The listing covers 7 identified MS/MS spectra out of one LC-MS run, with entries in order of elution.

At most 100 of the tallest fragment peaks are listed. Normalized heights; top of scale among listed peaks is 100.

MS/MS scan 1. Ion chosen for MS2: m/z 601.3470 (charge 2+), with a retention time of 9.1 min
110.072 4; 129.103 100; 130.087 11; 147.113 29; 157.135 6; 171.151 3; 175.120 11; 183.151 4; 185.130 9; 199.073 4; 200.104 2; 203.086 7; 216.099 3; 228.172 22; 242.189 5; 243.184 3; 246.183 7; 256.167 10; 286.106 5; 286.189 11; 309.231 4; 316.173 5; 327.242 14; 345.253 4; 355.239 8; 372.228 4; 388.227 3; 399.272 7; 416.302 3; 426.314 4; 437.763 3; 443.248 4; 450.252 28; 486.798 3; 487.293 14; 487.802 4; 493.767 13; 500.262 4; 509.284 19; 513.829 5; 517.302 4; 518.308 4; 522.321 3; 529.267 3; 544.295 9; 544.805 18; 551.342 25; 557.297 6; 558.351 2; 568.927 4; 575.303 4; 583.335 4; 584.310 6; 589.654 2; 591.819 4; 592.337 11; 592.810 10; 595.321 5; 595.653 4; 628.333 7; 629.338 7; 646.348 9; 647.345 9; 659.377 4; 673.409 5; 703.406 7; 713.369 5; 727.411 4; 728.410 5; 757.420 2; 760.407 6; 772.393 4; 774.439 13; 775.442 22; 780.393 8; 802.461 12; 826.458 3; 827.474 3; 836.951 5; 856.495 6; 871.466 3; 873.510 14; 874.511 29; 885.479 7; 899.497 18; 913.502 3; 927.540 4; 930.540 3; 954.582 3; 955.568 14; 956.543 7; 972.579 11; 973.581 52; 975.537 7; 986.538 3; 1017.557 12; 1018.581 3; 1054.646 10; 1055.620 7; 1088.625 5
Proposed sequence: IASQVKEEAVK
Certainty: high, 99%
Chemical formula: C52H92N14O18 | Theoretical neutral mass: 1200.6714 Da | Matched intensity: 30% | Protein match: Methionine aminopeptidase (map, Q6LXA8)
Fragment matches: y(1)-H2O (129.103), y(1) (147.113), y(9)^2 (509.284), y(10)^2 (544.805), y(7) (802.461), y(9) (1017.557), parent-H2O^2 (592.337), y(1)-NH3 (130.087), b(2) (185.130), y(2) (246.183), y(6) (703.406), b(8) (885.479), a(2) (157.135), y(5)-H2O (557.297), b(8)^2 (443.248), y(5) (575.303), y(8) (930.540), y(8)-NH3 (913.502)
Probably co-isolated: VKVVKEGDVVK [z=2] - b(2) (228.172), b(3) (327.242), y(3) (345.253), y(5) (517.302), y(6) (646.348), y(7) (774.439), y(8) (873.510), y(9) (972.579)

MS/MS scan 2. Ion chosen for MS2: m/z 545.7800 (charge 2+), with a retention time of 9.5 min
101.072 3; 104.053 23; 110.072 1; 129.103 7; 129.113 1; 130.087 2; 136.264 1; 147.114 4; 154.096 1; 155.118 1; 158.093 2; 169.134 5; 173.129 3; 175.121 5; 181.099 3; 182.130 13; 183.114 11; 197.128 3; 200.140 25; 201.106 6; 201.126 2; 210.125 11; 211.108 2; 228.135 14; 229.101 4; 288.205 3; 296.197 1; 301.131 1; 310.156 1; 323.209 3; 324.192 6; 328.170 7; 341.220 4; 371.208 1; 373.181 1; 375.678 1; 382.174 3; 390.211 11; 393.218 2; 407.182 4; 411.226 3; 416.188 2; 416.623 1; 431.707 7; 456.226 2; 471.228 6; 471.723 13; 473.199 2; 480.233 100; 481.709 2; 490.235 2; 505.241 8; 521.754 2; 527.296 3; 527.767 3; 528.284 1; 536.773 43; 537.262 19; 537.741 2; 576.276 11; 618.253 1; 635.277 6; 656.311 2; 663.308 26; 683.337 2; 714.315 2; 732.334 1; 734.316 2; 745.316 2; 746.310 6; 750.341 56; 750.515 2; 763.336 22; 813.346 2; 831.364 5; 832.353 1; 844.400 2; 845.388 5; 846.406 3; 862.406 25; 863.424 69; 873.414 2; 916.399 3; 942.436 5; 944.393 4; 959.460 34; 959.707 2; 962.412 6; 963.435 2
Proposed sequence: QVLSSADSQR
Certainty: high, 99%
Chemical formula: C43H75N15O18 | Theoretical neutral mass: 1089.5415 Da | Matched intensity: 47% | Protein match: Methyl-accepting chemotaxis protein (DVU_0935, Q72DJ4)
Fragment matches: y(8) (863.424), y(7) (750.341), parent-H2O^2 (536.773), y(6) (663.308), a(2) (200.140), parent-NH3^2 (537.262), b(2) (228.135), y(5) (576.276), internal LS-H2O (183.114), y(3) (390.211), b(2)-H2O (210.125), y(4) (505.241), b(3)-NH3 (324.192), y(1) (175.121), b(3) (341.220), internal LS-CO (173.129), y(8)-NH3 (846.406), b(3)-H2O (323.209), b(4)-NH3 (411.226), a(1) (101.072), b(7)-H2O (683.337), internal LS (201.126), b(2)-NH3 (211.108), y(1)-NH3 (158.093), y(7)^2 (375.678), y(7)-H2O (732.334), y(3)-NH3 (373.181), imm. R (129.113)

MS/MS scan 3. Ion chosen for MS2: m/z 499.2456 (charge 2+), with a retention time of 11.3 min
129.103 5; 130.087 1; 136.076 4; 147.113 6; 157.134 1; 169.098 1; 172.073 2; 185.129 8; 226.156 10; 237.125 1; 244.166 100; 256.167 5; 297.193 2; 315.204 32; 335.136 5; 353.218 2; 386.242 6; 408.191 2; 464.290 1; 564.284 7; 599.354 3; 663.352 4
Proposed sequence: NGYVGVGM(ox)GK
Certainty: fairly high, 90%
Chemical formula: C42H68N12O14S | Theoretical neutral mass: 996.4699 Da | Matched intensity: 19% | Protein match: Small ribosomal subunit protein uS5 (rps5, Q6LXD3)
Fragment matches: y(6) (564.284), y(1) (147.113), y(1)-H2O (129.103), b(3) (335.136), imm. Y (136.076), y(7) (663.352), y(7)-CH4SO (599.354), b(2) (172.073), y(4) (408.191), y(1)-NH3 (130.087)

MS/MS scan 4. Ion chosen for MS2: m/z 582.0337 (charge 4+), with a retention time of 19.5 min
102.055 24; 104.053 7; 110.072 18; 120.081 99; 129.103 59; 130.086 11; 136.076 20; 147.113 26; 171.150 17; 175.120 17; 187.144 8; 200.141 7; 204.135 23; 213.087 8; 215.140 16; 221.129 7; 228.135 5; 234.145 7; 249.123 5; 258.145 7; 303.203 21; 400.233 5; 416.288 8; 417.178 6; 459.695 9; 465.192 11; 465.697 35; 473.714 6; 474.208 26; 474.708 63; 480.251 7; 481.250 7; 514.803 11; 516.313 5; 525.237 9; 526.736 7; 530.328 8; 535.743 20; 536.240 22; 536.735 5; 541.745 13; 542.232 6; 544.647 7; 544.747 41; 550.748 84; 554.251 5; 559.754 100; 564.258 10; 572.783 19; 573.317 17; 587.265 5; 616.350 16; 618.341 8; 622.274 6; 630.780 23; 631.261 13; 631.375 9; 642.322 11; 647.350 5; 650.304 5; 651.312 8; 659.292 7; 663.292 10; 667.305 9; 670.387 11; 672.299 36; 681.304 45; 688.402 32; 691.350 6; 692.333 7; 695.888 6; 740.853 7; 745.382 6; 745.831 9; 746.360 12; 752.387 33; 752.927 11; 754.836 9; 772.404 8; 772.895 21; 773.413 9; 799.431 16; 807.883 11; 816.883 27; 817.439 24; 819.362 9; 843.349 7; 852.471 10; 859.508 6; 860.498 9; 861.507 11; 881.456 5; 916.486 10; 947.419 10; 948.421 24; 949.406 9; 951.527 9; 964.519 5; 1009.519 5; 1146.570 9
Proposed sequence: TSSHDKYGPTGETFEGTNIVGK
Certainty: high, 99%
Chemical formula: C100H153N27O37 | Theoretical neutral mass: 2324.0921 Da | Matched intensity: 34% | Protein match: UPF0288 protein MMP0154 (MMP0154, Q6M0W4)
Fragment matches: imm. F (120.081), y(1)-H2O (129.103), b(13)^2 (681.304), b(13)-H2O^2 (672.299), y(7) (688.402), y(1) (147.113), y(8) (817.439), imm. E (102.055), b(12)^2 (630.780), y(2) (204.135), y(3) (303.203), imm. Y (136.076), imm. H (110.072), y(8)-H2O (799.431), y(7)-H2O (670.387), y(1)-NH3 (130.086), b(14)-H2O^2 (745.831), b(7) (819.362), y(6) (631.375), b(14)^2 (754.836), y(5) (530.328), y(4) (416.288), b(12)-NH3^2 (622.274), y(9) (964.519)

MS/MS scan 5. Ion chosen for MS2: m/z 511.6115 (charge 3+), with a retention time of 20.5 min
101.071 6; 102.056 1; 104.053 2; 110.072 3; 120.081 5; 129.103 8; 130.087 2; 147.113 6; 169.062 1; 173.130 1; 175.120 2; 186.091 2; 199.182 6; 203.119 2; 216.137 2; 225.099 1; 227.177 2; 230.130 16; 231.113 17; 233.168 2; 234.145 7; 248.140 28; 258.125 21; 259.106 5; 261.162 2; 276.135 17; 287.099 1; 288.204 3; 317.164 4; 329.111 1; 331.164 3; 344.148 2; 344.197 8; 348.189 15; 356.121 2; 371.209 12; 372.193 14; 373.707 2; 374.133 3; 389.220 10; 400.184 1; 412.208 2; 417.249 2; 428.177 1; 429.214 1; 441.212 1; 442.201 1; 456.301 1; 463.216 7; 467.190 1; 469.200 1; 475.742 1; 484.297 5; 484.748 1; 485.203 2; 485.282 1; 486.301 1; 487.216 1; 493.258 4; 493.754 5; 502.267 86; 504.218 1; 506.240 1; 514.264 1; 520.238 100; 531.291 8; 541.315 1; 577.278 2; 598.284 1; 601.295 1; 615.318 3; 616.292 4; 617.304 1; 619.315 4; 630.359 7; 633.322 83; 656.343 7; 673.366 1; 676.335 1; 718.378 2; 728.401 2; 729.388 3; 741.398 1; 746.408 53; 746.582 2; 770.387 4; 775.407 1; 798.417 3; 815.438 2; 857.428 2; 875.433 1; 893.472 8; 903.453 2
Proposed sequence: FKDVEVGQVNEIR
Certainty: fairly high, 90%
Chemical formula: C67H109N19O22 | Theoretical neutral mass: 1531.7995 Da | Matched intensity: 8% | Protein match: Paraquat-inducible protein B (pqiB, Q726I1)
Fragment matches: y(4) (531.291), y(5) (630.359), imm. Q (101.071), imm. F (120.081), b(9)-NH3^2 (493.258), b(5) (619.315), y(2) (288.204), y(7)-NH3 (798.417), y(1) (175.120), y(7) (815.438), b(8) (903.453), y(3) (417.249), b(6) (718.378), imm. E (102.056), b(5)-H2O (601.295), y(6)-NH3 (741.398), b(7) (775.407), y(4)-NH3 (514.264)
Probably co-isolated: QFIIGDNSK [z=2] - y(1) (147.113), y(2) (234.145), b(2) (276.135), y(3) (348.189), b(3) (389.220), y(4) (463.216), y(5) (520.238), y(6) (633.322), y(7) (746.408), b(8) (875.433), y(8) (893.472)

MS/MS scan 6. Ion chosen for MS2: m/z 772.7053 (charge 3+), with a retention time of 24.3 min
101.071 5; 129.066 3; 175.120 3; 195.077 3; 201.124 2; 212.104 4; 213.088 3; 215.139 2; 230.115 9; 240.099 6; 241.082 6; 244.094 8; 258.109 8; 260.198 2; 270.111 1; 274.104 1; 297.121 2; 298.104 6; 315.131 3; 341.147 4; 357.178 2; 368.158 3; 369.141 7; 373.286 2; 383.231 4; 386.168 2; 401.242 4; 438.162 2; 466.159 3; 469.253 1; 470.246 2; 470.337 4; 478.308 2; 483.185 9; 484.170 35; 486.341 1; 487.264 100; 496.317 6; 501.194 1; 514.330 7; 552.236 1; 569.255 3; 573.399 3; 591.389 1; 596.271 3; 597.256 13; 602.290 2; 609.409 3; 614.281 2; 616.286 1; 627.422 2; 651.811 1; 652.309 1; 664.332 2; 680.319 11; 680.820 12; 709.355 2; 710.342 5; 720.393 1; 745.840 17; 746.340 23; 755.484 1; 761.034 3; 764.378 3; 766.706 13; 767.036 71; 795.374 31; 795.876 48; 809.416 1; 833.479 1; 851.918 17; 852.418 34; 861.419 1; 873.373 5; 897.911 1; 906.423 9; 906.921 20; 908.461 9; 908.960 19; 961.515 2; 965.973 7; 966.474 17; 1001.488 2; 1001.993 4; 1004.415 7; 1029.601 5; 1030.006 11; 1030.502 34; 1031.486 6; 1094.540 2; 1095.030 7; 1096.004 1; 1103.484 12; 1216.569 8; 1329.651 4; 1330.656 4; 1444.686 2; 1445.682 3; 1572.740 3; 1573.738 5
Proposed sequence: QEGADLIVMGANTREEDPGASR
Certainty: high, 99%
Chemical formula: C93H154N30O37S | Theoretical neutral mass: 2315.0812 Da | Matched intensity: 77% | Protein match: Universal stress protein family (DVU_0261, Q72FF3)
Fragment matches: y(5) (487.264), parent-NH3^3 (767.036), y(15)^2 isotope (795.876), b(5)-NH3 (484.170), y(16)^2 isotope (852.418), y(15)^2 (795.374), y(14)^2 isotope (746.340), b(17)-NH3^2 (906.921), y(17)^2 isotope (908.960), y(14)^2 (745.840), y(16)^2 (851.918), y(18)^2 isotope (966.474), parent-H2O^3 (766.706), b(6)-NH3 (597.256), y(13)^2 isotope (680.820), y(13)^2 (680.319), y(20)^2 (1030.006), y(17)^2 (908.461), a(2) (230.115), b(5)-H2O (483.185), b(17)-H2O^2 (906.423), internal GAD (244.094), b(2) (258.109), y(18)^2 (965.973), b(4)-NH3 (369.141), b(3)-NH3 (298.104), b(2)-NH3 (241.082), b(2)-H2O (240.099), a(1) (101.071), b(7)-NH3 (710.342), internal DPGA (341.147), y(1) (175.120), internal DP (213.088), b(4)-H2O (368.158), internal GA (129.066), b(6)-H2O (596.271), b(3) (315.131), b(7)-H2O (709.355), internal GADL (357.178), b(4) (386.168), b(3)-H2O (297.121), y(6) (602.290), b(6) (614.281), y(19)^2 (1001.488), b(8)-NH3 (809.416), b(5) (501.194), y(12)^2 isotope (652.309), y(5)-H2O (469.253), y(11)^2 (616.286), y(12)^2 (651.811), internal DPG (270.111)

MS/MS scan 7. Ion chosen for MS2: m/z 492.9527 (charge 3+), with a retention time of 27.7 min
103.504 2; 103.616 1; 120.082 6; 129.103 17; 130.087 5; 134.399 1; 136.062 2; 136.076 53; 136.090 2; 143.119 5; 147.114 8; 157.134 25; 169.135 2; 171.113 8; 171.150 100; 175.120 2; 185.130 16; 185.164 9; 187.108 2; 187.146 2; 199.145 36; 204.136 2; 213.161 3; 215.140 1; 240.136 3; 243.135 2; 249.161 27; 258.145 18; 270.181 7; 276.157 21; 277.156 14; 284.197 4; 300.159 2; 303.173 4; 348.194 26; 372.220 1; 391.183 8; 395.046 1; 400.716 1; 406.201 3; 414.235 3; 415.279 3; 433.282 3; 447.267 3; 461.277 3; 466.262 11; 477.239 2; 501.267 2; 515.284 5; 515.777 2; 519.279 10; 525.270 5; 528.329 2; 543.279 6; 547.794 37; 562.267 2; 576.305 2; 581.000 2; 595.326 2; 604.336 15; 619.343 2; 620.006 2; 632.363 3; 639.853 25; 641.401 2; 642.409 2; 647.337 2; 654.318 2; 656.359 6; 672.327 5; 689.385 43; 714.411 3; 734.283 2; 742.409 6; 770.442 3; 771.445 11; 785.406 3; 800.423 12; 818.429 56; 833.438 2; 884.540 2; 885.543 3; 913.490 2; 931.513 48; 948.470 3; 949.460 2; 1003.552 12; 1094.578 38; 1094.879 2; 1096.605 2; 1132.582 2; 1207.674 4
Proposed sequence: VVALYIEGLKDEK
Certainty: high, 99%
Chemical formula: C68H113N15O21 | Theoretical neutral mass: 1475.8235 Da | Matched intensity: 82% | Protein match: acetate--CoA ligase (ADP-forming) (acd, Q6M0L7)
Fragment matches: a(2) (171.150), y(7) (818.429), imm. Y (136.076), y(8) (931.513), y(6) (689.385), y(9) (1094.578), y(9)^2 (547.794), b(2) (199.145), internal LY-CO (249.161), internal ALY (348.194), internal AL-CO (157.134), y(11)^2 (639.853), y(2) (276.157), y(2)-H2O (258.145), y(1)-H2O (129.103), internal AL (185.130), y(10)^2 (604.336), internal LY (277.156), y(7)-H2O (800.423), y(8)^2 (466.262), y(4) (519.279), y(1) (147.114), internal VA (171.113), y(3) (391.183), b(3) (270.181), internal VA-CO (143.119), y(1)-NH3 (130.087), internal VAL (284.197), y(10) (1207.674), y(5) (632.363), b(7)-H2O (770.442), internal ALYI (461.277), internal GLKD (414.235), internal YIE (406.201), y(10)-H2O^2 (595.326), internal IEG (300.159), internal IE (243.135), b(6)-H2O (641.401), y(4)-H2O (501.267), internal IE-CO (215.140), y(7)-H2O^2 (400.716)

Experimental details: Species listed for the study: Nitratidesulfovibrio vulgaris str. Hildenborough and Methanococcus maripaludis S2. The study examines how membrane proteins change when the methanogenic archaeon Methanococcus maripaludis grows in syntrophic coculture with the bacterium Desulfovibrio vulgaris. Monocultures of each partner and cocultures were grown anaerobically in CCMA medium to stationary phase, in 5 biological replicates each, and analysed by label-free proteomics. Conditions of this sample: material: whole cells; medium: CCMA medium, anaerobic, 37 °C; time: stationary phase. The proteins were cleaved with trypsin. The instrument was Orbitrap Exploris 480, and the fragmentation method was HCD.